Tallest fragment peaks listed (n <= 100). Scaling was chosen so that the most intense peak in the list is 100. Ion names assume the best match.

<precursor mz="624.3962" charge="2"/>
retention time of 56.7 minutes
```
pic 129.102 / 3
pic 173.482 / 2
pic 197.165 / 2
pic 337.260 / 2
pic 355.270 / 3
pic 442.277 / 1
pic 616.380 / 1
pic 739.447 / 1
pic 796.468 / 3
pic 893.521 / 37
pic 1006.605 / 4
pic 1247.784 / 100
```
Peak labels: 442.277 -> y4+; 739.447 -> y7+; 796.468 -> y8+; 893.521 -> y9+; 1006.605 -> y10+; 355.270 -> b3+; 337.260 -> b3-H2O+; 1247.784 -> p+
Proposed sequence: KLIPGPLSPVAR
Match probability: 90%
Runners-up: none
Formula: C58H102N16O14 | Monoisotopic mass: 1246.7761 Da | Precursor error: +1.4 ppm | Share of listed intensity explained: 95% | Backbone bonds with an ion: 5 of 11 | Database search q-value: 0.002 | Source protein: Protein PRRC2A (PRRC2A, P48634)

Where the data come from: The sample is from Homo sapiens. Recorded for this sample: run type: fraction series; strain: SK-N-MC expressing HLA-A*02:01; material: cells; health: Ewing sarcoma; treatment: untreated; extract: HLA class I peptides (bb7.2 immunoprecipitation); fraction: 10. Prep note: protease digestion skipped. Mass spectrometer used: Orbitrap Fusion.